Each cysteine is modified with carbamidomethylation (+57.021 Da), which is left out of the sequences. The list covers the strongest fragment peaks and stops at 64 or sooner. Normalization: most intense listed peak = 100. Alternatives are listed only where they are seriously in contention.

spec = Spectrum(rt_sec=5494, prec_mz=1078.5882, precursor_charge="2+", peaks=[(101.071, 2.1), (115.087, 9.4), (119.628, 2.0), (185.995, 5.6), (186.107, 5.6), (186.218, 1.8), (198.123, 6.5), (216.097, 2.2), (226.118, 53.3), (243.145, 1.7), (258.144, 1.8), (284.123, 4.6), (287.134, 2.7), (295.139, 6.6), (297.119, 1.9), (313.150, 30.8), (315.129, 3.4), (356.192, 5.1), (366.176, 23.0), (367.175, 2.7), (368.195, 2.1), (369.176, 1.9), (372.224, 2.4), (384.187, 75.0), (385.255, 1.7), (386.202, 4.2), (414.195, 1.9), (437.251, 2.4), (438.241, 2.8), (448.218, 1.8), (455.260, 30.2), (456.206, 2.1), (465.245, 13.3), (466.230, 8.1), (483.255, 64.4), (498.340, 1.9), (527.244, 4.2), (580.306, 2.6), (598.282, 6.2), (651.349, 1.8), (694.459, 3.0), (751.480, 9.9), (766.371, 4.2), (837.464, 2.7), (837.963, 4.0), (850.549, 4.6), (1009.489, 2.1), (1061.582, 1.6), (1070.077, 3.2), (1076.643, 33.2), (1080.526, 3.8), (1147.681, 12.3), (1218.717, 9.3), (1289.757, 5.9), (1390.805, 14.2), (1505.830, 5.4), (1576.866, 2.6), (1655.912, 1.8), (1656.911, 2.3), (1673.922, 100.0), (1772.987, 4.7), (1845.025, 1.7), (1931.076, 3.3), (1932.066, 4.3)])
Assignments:
mz,ion
385.255,y3
498.340,y4
694.459,y6
751.480,y7
850.549,y8
1076.643,y10
1147.681,y11
1218.717,y12
1289.757,y13
1390.805,y14
1505.830,y15
1576.866,y16
1673.922,y17
837.464,y17^2+
1772.987,y18
226.118,b2
313.150,b3
384.187,b4
483.255,b5
580.306,b6
651.349,b7
766.371,b8
1009.489,b11
1080.526,b12
1655.912,y17-H2O
295.139,b3-H2O
366.176,b4-H2O
465.245,b5-H2O
466.230,b5-NH3
198.123,a2
356.192,a4
455.260,a5
1070.077,p-NH3^2+
216.097,internal-QS
258.144,internal-SAV
284.123,internal-PAD
287.134,internal-QSA
369.176,internal-AAPE
386.202,internal-QSAV
456.206,internal-PADTA
527.244,internal-PADTAA
101.071,Q immonium
837.963,y17^2+ isotope
1656.911,y17-H2O isotope
Best match: PQSAVPADTAAAPEVGPVLRPL
Reliability: 0.99
Modified residues: none | Theoretical neutral mass: 2155.1637 Da | Explained intensity: 90% | From protein: Cysteine desulfurase (NFS1, Q9Y697) | Organism: Homo sapiens | Observed mass: 2155.162 Da | Cleavage: one end was not made by the enzyme

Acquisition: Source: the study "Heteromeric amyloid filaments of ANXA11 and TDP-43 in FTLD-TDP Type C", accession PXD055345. Sampled organism(s): Homo sapiens. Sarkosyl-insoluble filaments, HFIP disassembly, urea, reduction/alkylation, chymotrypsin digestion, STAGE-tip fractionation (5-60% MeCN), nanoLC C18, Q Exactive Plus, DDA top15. Sample details: material: prefrontal cortex, sarkosyl-insoluble filament extract; clinical group: FTLD-TDP type C; extract: sarkosyl-insoluble, chymotrypsin digest; fraction: 4. Protein cleavage by chymotrypsin. The instrument in this experiment was Q Exactive Plus; ions were fragmented by HCD.